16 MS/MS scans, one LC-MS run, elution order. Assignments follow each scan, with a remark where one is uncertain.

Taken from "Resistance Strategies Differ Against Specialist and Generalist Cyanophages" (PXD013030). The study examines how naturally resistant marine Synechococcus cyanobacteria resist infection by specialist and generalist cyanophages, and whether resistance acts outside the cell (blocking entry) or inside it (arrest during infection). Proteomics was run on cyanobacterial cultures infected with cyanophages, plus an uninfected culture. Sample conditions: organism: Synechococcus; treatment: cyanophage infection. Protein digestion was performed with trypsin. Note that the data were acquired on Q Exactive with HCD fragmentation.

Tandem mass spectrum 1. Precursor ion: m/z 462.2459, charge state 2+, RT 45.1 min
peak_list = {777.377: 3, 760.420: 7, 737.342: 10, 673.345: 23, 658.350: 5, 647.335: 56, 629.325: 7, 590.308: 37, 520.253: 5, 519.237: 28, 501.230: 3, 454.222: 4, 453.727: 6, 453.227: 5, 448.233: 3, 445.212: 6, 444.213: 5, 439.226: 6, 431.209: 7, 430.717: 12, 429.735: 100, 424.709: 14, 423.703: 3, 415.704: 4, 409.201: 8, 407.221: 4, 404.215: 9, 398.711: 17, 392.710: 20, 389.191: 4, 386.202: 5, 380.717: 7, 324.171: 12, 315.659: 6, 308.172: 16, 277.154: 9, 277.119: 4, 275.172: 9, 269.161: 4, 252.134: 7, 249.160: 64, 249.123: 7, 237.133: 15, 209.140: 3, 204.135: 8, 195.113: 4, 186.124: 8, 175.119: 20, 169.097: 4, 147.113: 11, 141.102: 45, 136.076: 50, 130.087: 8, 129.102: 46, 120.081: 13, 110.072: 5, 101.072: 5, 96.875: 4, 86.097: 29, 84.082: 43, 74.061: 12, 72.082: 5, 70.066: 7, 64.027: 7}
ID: YIKN(+0.98)EAGK
Confidence: 0.99
Peak labels:
ion	m/z
immonium K-NH3	84.082
immonium L/I	86.097
y(1)-H2O	129.102
y(1)-NH3	130.087
immonium Y	136.076
y(1)	147.113
y(2)-H2O	186.124
y(2)	204.135
a(2)	249.160
y(3)	275.172
b(2)	277.154
y(6)-NH3++	315.659
y(6)++	324.171
y(7)++	380.717
y(4)-H2O	386.202
b(7)++	389.191
y(4)	404.215
p-NH3++	453.727
y(5)-H2O	501.230
y(5)	519.237
y(6)-H2O	629.325
y(6)	647.335
y(7)	760.420
b(7)	777.377

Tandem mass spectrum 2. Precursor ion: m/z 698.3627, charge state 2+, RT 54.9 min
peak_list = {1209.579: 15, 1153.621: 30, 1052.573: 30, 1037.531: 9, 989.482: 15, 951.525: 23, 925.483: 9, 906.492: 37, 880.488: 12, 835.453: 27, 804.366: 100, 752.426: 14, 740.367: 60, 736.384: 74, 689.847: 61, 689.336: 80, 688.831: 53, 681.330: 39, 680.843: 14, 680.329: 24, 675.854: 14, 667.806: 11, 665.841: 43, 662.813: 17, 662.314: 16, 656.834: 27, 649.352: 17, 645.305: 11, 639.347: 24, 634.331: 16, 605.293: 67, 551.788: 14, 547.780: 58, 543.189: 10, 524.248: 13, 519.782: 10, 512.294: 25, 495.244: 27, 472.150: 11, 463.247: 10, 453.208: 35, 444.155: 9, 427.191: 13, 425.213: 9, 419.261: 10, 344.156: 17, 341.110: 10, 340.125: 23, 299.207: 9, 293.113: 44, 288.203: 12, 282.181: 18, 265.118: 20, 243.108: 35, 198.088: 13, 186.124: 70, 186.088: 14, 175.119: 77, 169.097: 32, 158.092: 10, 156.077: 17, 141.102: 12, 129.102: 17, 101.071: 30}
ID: (+57.02)-ANTTAQIGYGSKK
Confidence: 0.65
Peak labels:
ion	m/z
a(1)	101.071
y(1)-H2O	129.102
b(2)	243.108
b(3)	344.156
y(4)	419.261
b(4)-H2O	427.191
y(12)++	634.331
y(6)	639.347
p-NH3++	689.847
y(7)	752.426
y(8)	880.488
y(9)	951.525
y(10)	1052.573
y(11)	1153.621

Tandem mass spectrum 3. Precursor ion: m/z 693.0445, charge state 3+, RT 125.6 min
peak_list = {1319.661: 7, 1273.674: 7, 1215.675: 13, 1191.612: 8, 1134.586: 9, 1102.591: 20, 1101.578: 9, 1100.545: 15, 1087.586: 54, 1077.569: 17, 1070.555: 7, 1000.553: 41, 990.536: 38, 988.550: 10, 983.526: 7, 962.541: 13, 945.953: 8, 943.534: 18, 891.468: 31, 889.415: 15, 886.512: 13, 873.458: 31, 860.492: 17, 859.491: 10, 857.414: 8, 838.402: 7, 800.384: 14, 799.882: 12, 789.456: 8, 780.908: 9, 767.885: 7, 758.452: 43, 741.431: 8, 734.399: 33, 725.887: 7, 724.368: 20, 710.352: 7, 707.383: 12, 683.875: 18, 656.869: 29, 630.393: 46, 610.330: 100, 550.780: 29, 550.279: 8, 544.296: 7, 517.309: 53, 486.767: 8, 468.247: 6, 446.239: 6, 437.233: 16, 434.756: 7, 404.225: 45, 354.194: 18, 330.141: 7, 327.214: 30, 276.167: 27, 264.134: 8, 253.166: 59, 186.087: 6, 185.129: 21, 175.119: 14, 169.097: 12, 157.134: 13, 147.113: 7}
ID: (+57.02)-LRPGEPPSVSGGQQLLQTR
Confidence: 0.60
Other candidates: LRPGE(+57.02)PPSVSGGQQLLQTR (confidence 0.05)
The fragments leave the site open.
Peak labels under the best match:
ion	m/z
y(1)	175.119
int GQ	186.087
y(2)	276.167
b(2)	327.214
int SGGQ	330.141
b(6)++	354.194
y(3)	404.225
y(7)-H2O++	434.756
b(8)-H2O++	437.233
b(8)++	446.239
int PPSVS	468.247
b(9)-H2O++	486.767
y(4)	517.309
y(10)++	544.296
b(5)	610.330
y(5)	630.393
b(6)	707.383
b(14)++	724.368
y(14)-NH3++	725.887
y(14)++	734.399
y(6)-NH3	741.431
y(6)	758.452
b(15)++	780.908
b(8)-H2O	873.458
y(7)	886.512
b(8)	891.468
y(8)	943.534
a(9)	962.541
y(9)-NH3	983.526
b(9)	990.536
y(9)	1000.553
y(10)-NH3	1070.555
b(10)	1077.569
y(10)	1087.586
b(11)	1134.586
b(12)	1191.612
y(12)	1273.674
b(13)	1319.661

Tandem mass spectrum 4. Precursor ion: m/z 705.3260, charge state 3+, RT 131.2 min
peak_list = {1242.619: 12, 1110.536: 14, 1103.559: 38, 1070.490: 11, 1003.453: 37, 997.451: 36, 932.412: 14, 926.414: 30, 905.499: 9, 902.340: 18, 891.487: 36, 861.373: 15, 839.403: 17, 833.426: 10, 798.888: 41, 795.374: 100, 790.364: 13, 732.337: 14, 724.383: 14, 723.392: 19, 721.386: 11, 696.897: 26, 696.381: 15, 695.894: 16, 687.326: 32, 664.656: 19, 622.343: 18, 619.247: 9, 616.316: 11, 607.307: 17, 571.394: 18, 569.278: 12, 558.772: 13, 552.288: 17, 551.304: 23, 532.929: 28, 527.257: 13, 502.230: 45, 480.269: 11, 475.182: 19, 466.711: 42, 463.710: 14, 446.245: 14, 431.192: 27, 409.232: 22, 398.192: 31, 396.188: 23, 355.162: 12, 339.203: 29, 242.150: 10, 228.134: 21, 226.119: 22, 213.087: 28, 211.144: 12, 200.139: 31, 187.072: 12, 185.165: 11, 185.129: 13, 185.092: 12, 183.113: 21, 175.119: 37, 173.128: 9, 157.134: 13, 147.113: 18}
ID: RM(+15.99)DEAIEAALAMPEHEQR via the M+1 peak
Confidence: 0.90
Peak labels:
ion	m/z
y(1)	175.119
y(6)++	398.192
b(7)++	431.192
y(7)++	463.710
b(8)++	466.711
b(9)++	502.230
b(10)++	558.772
y(4)	569.278
b(5)	619.247
b(6)	732.337
y(6)	795.374
y(15)-NH3++	839.403
b(7)	861.373
y(7)	926.414
b(8)	932.412
y(8)	997.451
b(9)	1003.453
y(9)	1110.536

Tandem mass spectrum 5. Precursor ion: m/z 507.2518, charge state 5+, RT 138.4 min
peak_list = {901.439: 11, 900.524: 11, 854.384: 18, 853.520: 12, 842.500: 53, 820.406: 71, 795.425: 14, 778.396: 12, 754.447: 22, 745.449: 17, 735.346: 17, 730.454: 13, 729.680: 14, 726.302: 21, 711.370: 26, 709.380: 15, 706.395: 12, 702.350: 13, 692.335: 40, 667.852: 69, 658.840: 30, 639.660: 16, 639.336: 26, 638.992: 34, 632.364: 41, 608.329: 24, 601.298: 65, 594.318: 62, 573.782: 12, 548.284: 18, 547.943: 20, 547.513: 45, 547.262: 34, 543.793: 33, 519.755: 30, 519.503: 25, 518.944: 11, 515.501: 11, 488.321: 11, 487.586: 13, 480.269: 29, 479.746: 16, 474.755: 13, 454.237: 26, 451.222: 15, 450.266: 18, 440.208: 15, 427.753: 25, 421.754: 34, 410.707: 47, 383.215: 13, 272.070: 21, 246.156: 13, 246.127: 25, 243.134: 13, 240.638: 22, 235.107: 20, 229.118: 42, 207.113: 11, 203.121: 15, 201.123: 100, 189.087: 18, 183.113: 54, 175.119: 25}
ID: EVVEC(+57.02)IC(+57.02)SHLDQLKPDGAPHAR via the M+1 peak
Confidence: 0.99
Peak labels:
ion	m/z
y(1)	175.119
a(2)	201.123
b(2)	229.118
y(4)++	240.638
y(2)	246.156
y(3)	383.215
y(8)++	410.707
y(9)++	474.755
y(4)	480.269
y(14)+++	518.944
y(16)+++	601.298
y(6)	608.329
y(17)+++	638.992
y(18)+++	692.335
y(13)++	709.380
y(19)+++	735.346
y(8)	820.406
y(16)++	901.439

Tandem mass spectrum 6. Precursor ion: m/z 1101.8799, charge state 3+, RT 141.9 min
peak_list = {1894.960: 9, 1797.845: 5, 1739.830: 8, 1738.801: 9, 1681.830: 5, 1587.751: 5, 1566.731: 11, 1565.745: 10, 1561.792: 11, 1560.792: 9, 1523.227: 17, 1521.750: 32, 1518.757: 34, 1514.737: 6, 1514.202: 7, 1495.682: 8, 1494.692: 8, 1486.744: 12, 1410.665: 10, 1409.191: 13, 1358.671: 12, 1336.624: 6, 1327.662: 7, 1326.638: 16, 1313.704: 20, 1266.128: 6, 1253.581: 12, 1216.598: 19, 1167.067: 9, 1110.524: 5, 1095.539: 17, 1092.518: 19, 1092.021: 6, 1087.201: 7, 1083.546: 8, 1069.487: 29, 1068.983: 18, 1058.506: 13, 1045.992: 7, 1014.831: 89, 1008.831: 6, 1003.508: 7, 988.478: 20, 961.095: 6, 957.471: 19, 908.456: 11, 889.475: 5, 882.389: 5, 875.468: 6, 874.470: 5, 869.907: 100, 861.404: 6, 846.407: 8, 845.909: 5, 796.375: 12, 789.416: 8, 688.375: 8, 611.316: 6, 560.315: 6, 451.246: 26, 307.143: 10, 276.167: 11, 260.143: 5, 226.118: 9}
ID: KMPQTGQVVLEDGVEVGC(+57.02)GSTIDRPSVGETR via the M+2 peak
Confidence: 0.85
Peak labels:
ion	m/z
b(2)	260.143
y(2)	276.167
y(8)++	451.246
int PQTGQV	611.316
y(15)++	796.375
y(16)++	845.909
y(16)++ 13C	846.407
y(19)++	988.478
y(29)+++	1014.831
y(20)++	1045.992
p-NH3+++	1095.539
y(21)++	1110.524
y(22)++	1167.067
y(23)++	1216.598
y(24)++	1266.128
b(25)++	1327.662
y(26)++	1358.671
y(27)++	1409.191
y(29)++	1521.750

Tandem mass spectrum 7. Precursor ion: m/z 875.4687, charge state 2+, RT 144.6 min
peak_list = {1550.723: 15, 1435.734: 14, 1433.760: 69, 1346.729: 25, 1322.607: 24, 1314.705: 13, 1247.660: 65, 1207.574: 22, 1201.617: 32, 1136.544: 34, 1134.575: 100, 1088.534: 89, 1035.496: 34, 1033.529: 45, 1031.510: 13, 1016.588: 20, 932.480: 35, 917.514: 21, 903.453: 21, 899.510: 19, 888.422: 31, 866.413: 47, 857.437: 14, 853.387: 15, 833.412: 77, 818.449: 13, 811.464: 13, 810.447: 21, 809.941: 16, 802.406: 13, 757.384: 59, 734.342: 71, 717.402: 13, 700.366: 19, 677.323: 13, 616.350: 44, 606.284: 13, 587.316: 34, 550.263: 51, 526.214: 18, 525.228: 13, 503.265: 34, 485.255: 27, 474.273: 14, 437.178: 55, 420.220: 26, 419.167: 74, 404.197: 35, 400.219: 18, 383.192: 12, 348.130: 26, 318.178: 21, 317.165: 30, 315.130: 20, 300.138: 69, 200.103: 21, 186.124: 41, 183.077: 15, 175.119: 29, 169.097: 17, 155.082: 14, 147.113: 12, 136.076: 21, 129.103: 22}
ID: MK(+57.02)SVITTVVGAADSASR
Confidence: 0.35
Other candidates: (+57.02)-MKSVITTVVGAADSASR (confidence 0.05)
The fragments leave the site open.
Peak labels under the best match:
ion	m/z
y(1)	175.119
int GAA	200.103
b(2)-NH3	300.138
int GAAD	315.130
b(2)	317.165
b(3)	404.197
y(4)	420.220
b(4)-H2O	485.255
b(4)	503.265
y(6)	606.284
b(5)	616.350
y(7)	677.323
b(6)-NH3	700.366
b(6)	717.402
y(8)	734.342
y(16)++	809.941
y(16)++ 13C	810.447
b(7)	818.449
y(9)	833.412
b(8)-H2O	899.510
b(8)	917.514
y(10)	932.480
b(9)	1016.588
y(11)	1033.529
y(12)	1134.575
y(13)	1247.660
y(14)	1346.729
y(15)	1433.760

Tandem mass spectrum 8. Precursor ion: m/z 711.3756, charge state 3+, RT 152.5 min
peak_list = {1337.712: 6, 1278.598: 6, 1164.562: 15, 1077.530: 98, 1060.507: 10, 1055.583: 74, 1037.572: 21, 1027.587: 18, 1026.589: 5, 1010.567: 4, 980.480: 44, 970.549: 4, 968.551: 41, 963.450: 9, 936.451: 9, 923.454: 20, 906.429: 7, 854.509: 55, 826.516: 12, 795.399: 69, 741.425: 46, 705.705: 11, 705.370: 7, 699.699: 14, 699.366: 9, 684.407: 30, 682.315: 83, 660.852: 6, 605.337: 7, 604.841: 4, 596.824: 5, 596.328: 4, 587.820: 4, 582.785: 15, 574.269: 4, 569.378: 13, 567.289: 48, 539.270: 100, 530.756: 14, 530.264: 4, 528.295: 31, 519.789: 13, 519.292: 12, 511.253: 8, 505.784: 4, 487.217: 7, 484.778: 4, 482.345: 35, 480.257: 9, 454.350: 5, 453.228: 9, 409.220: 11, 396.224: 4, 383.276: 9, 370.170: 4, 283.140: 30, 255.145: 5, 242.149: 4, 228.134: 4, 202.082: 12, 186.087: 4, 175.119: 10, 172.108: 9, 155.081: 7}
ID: RLLVSN(+0.98)GLNSPGQLDSASFR
Confidence: 0.99
Peak labels:
ion	m/z
int PG	155.081
y(1)	175.119
int GQ	186.087
int NS	202.082
int LN	228.134
int QL	242.149
int PGQ	283.140
int SPGQ	370.170
b(3)	383.276
int PGQL	396.224
y(3)	409.220
y(8)-H2O++	453.228
a(4)	454.350
y(4)	480.257
b(4)	482.345
b(9)++	484.778
int PGQLD	511.253
b(10)-H2O++	519.292
b(10)-H2O++ 13C	519.789
b(10)++	528.295
y(10)-H2O++	530.264
y(10)-NH3++	530.756
y(10)++	539.270
y(5)	567.289
b(5)	569.378
y(11)-NH3++	574.269
y(11)++	582.785
b(12)-H2O++	596.328
b(12)-NH3++	596.824
b(12)++	605.337
b(13)-NH3++	660.852
y(6)	682.315
b(6)	684.407
p-H2O+++	705.370
p-NH3+++	705.705
b(7)	741.425
y(7)	795.399
a(8)	826.516
b(8)	854.509
y(8)-NH3	906.429
y(8)	923.454
y(9)-NH3	963.450
b(9)	968.551
y(9)	980.480
a(10)	1027.587
b(10)-H2O	1037.572
b(10)	1055.583
y(10)-NH3	1060.507
y(10)	1077.530
y(11)	1164.562
y(12)	1278.598
b(13)	1337.712

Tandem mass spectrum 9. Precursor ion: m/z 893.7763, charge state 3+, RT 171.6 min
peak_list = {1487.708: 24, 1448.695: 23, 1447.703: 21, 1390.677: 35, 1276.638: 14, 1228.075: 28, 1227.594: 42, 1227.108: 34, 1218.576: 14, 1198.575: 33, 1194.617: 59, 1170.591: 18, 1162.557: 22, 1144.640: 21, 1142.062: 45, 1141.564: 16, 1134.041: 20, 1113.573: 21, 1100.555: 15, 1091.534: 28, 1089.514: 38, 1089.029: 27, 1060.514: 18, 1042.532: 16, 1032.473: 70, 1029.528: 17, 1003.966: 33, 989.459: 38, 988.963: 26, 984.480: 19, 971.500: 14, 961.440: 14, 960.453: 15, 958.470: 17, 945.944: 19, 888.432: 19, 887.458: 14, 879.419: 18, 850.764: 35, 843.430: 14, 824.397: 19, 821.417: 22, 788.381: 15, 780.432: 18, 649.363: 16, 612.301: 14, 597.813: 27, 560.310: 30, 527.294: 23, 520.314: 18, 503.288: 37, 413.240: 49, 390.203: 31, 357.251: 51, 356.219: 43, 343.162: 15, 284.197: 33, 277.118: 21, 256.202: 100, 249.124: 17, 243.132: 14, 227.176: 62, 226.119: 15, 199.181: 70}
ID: no confident match

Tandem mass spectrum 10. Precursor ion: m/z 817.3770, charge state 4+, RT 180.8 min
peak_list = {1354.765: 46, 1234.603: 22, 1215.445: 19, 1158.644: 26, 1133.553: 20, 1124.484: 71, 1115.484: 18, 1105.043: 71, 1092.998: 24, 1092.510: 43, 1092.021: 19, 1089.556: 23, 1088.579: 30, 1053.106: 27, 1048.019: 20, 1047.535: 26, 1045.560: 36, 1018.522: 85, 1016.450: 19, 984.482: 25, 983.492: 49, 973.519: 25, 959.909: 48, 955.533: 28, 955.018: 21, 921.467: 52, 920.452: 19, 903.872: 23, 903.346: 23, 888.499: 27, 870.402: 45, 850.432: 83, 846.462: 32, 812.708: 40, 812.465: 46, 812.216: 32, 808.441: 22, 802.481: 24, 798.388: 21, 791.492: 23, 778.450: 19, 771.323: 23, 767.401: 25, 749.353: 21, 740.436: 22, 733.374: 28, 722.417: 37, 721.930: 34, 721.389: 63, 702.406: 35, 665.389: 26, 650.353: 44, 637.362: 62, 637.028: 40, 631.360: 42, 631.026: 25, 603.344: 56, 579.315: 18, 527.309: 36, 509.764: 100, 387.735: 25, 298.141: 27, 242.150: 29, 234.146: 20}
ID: GEAEDGHGFEGELSKDM(+15.99)LLTDPAEAADFVAK via the M+1 peak
Confidence: 0.90
Peak labels:
ion	m/z
int PAE	298.141
y(10)++	509.764
y(5)	579.315
y(6)	650.353
y(7)	721.389
y(8)	850.432
y(9)	921.467
b(18)++	959.909
b(19)++	1016.450
y(10)	1018.522
b(21)-H2O++	1115.484
b(21)++	1124.484
y(11)	1133.553
b(12)	1215.445
y(12)	1234.603

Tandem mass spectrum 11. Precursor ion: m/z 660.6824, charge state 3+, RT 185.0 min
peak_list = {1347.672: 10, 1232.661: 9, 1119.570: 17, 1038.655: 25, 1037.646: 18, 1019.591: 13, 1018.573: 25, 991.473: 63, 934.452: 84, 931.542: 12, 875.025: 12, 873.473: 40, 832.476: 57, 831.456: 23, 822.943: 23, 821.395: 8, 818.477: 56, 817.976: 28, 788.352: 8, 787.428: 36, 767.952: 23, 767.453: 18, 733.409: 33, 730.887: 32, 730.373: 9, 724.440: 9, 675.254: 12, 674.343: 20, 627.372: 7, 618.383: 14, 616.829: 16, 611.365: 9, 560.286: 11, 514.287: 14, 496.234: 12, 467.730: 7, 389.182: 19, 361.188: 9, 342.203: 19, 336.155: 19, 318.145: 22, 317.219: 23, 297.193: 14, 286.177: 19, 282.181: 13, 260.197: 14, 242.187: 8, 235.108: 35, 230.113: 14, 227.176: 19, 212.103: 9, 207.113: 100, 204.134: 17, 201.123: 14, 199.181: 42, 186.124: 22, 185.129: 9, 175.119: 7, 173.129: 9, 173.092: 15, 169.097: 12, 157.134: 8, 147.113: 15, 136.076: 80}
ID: AYTALLDLK(+57.02)PGDEFEIK
Confidence: 0.55
Peak labels:
ion	m/z
immonium Y	136.076
y(1)	147.113
int AL-CO	157.134
int TA	173.092
int AL	185.129
int LL-CO	199.181
a(2)	207.113
int LL	227.176
b(2)	235.108
y(2)-H2O	242.187
y(2)	260.197
int TAL	286.177
b(3)-H2O	318.145
b(3)	336.155
int LLD	342.203
b(4)-H2O	389.182
y(8)++	467.730
y(9)++	560.286
y(10)++	616.829
y(11)++	674.343
b(7)-H2O	730.373
y(12)++	730.887
y(13)++	787.428
y(14)++	822.943
y(15)++	873.473
y(8)	934.452
y(9)	1119.570
y(10)	1232.661
y(11)	1347.672

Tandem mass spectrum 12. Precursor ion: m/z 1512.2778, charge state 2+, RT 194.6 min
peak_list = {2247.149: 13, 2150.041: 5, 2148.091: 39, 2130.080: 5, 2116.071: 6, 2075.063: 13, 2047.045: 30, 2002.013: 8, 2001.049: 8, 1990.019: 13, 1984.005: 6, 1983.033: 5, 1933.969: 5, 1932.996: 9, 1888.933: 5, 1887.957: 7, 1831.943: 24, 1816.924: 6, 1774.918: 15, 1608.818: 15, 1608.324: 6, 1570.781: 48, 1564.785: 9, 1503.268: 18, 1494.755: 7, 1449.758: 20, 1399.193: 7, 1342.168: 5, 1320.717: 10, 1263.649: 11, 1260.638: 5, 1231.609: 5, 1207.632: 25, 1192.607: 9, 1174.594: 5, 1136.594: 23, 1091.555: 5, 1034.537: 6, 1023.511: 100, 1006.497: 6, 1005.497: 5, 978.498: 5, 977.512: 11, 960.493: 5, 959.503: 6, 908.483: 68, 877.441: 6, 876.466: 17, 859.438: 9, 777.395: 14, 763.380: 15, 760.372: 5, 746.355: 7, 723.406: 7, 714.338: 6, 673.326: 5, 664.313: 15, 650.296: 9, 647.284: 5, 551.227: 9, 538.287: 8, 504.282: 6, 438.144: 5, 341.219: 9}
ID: LINYC(+57.02)LVTGGTGPLDELAINGQK(+58.01)EVYK
Confidence: 0.70
Peak labels:
ion	m/z
b(3)	341.219
int NYC(+57.02)	438.144
b(4)	504.282
y(4)	538.287
int INYC(+57.02)	551.227
b(5)-NH3	647.284
b(5)	664.313
b(6)-NH3	760.372
b(6)	777.395
b(7)-NH3	859.438
b(7)	876.466
b(8)-H2O	959.503
b(8)-NH3	960.493
b(8)	977.512
y(8)-H2O	1005.497
y(8)	1023.511
b(9)	1034.537
b(10)	1091.555
y(9)	1136.594
b(11)-H2O	1174.594
b(11)	1192.607
y(10)	1207.632
b(12)-H2O	1231.609
y(23)++	1260.638
y(11)	1320.717
y(24)++	1342.168
y(25)++	1399.193
y(12)	1449.758
p-H2O++	1503.268
y(13)	1564.785
y(15)	1774.918
b(17)	1816.924
y(16)	1831.943
b(18)	1887.957
y(17)	1932.996
b(19)-H2O	1983.033
b(19)-NH3	1984.005
y(18)	1990.019
b(19)	2001.049
y(19)	2047.045
y(20)-H2O	2130.080
y(20)	2148.091
y(21)	2247.149

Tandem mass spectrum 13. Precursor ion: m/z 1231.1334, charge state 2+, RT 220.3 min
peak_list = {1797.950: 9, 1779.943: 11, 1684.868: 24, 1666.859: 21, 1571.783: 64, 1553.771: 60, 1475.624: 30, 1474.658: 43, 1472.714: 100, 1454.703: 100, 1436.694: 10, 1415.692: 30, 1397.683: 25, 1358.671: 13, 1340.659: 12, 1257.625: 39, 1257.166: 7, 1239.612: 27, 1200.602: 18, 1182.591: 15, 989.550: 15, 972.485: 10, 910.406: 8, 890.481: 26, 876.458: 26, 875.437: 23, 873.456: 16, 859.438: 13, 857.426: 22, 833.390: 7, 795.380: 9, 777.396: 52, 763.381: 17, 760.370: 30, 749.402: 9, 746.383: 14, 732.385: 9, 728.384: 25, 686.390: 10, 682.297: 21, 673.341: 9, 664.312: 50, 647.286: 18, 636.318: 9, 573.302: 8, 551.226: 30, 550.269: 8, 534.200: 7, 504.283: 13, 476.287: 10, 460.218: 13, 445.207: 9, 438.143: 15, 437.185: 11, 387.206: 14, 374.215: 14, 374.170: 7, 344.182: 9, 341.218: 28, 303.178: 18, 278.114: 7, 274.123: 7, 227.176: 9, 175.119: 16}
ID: LINYC(+57.02)LIVGGTGPLDEW(+15.99)GIAGAR
Confidence: 0.70
Peak labels:
ion	m/z
y(1)	175.119
b(2)	227.176
int C(+57.02)L	274.123
int NY	278.114
y(3)	303.178
b(3)	341.218
y(4)	374.215
int C(+57.02)LI	387.206
int YC(+57.02)L	437.185
int NYC(+57.02)	438.143
a(4)	476.287
b(4)	504.283
int YC(+57.02)LI	550.269
int INYC(+57.02)	551.226
a(5)	636.318
b(5)-NH3	647.286
b(5)	664.312
a(6)	749.402
b(6)-NH3	760.370
b(6)	777.396
y(8)-H2O	857.426
b(7)-NH3	873.456
y(8)	875.437
b(7)	890.481
b(8)	989.550
y(11)-H2O	1182.591
y(11)	1200.602
y(12)-H2O	1239.612
y(12)	1257.625
y(13)-H2O	1340.659
y(13)	1358.671
y(14)-H2O	1397.683
y(14)	1415.692
y(15)-H2O	1454.703
y(15)	1472.714
y(16)-H2O	1553.771
y(16)	1571.783
y(17)-H2O	1666.859
y(17)	1684.868
y(18)-H2O	1779.943
y(18)	1797.950

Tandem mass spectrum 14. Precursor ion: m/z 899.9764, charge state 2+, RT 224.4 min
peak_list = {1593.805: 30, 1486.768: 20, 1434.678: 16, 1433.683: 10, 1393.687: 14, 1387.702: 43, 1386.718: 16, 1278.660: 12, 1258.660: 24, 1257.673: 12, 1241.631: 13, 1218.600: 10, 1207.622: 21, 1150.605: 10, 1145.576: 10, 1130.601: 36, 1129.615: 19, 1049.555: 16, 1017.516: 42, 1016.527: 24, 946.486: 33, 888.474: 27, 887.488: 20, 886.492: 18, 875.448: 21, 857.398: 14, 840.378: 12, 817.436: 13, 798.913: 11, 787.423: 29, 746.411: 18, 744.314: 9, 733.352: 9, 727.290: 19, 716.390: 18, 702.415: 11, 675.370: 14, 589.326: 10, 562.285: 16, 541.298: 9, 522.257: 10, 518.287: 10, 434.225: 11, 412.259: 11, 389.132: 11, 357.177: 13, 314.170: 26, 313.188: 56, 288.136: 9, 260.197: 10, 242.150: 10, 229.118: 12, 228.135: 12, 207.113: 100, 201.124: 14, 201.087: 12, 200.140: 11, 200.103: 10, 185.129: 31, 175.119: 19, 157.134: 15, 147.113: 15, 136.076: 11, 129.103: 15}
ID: LAQVEQLEADLAEQ(+0.98)LK
Confidence: 0.98
Peak labels:
ion	m/z
y(1)-H2O	129.103
y(1)	147.113
a(2)	157.134
b(2)	185.129
y(2)	260.197
b(3)	313.188
int QVE	357.177
b(4)	412.259
y(4)	518.287
b(5)	541.298
y(5)	589.326
y(6)	702.415
y(14)-H2O++	798.913
y(7)	817.436
y(8)	888.474
y(9)	1017.516
y(10)	1130.601
y(11)-NH3	1241.631
y(11)	1258.660
y(12)	1387.702
b(13)-NH3	1393.687
y(13)	1486.768

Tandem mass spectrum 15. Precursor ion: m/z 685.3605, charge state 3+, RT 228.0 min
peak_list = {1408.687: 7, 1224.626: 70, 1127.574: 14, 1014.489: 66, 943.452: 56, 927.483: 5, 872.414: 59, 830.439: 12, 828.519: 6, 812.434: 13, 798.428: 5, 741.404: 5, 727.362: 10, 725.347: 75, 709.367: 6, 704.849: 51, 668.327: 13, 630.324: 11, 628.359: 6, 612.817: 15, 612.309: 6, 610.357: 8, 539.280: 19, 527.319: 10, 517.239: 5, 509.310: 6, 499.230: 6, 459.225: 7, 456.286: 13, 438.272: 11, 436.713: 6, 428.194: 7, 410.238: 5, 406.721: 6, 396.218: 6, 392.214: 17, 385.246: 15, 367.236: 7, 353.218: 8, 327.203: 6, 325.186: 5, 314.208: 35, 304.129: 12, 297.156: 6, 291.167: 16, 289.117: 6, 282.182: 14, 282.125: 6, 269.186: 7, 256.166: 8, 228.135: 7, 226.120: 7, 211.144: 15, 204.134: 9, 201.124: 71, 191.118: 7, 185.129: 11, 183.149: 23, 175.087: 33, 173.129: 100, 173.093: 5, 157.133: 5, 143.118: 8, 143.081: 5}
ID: SLLAAATW(+15.99)PLAAFGEFTSGK
Confidence: 0.75
Peak labels:
ion	m/z
int AA	143.081
int LA-CO	157.133
int AT	173.093
a(2)	173.129
int PL-CO	183.149
int LA	185.129
b(2)	201.124
y(2)	204.134
int PL	211.144
int LAA	256.166
int PLA	282.182
y(3)	291.167
int TW(+15.99)	304.129
b(3)	314.208
int LAAA	327.203
int PLAA	353.218
b(4)-H2O	367.236
b(4)	385.246
y(4)	392.214
y(8)-NH3++	428.194
y(8)++	436.713
b(5)-H2O	438.272
b(5)	456.286
b(6)-H2O	509.310
b(6)	527.319
y(5)	539.280
b(7)-H2O	610.357
y(12)++	612.817
y(6)	668.327
y(13)-H2O++	704.849
y(7)	725.347
b(8)-H2O	812.434
b(8)	830.439
y(8)	872.414
y(9)	943.452
y(10)	1014.489
y(11)	1127.574
y(12)	1224.626
y(13)-H2O	1408.687

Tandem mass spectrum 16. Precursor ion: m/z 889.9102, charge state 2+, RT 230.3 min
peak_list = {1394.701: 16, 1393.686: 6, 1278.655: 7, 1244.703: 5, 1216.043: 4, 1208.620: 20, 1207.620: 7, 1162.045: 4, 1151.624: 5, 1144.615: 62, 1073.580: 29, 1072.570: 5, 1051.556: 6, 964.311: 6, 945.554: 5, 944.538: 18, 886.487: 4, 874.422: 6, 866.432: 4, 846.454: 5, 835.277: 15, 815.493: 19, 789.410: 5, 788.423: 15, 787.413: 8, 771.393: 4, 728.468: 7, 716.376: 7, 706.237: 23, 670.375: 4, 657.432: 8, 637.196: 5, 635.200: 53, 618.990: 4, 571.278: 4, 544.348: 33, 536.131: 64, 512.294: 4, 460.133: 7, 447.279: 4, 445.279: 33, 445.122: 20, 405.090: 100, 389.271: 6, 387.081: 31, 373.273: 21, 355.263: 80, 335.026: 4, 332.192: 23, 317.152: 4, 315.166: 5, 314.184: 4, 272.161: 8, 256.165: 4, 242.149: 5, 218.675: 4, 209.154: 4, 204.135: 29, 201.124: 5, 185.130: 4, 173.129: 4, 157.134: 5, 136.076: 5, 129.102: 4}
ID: C(+39.99)TC(+57.02)MVAEESAIVLQGK
Confidence: 0.75
Peak labels:
ion	m/z
y(1)-H2O	129.102
int AI-CO	157.134
int AI	185.130
y(2)	204.135
int LQ	242.149
int SAI	272.161
y(3)-H2O	314.184
y(3)-NH3	315.166
y(3)	332.192
b(3)-H2O	387.081
b(3)	405.090
y(4)	445.279
b(4)	536.131
y(5)	544.348
b(5)	635.200
y(6)	657.432
b(6)	706.237
y(7)	728.468
y(8)	815.493
b(7)	835.277
y(9)	944.538
b(8)	964.311
y(10)	1073.580
y(11)	1144.615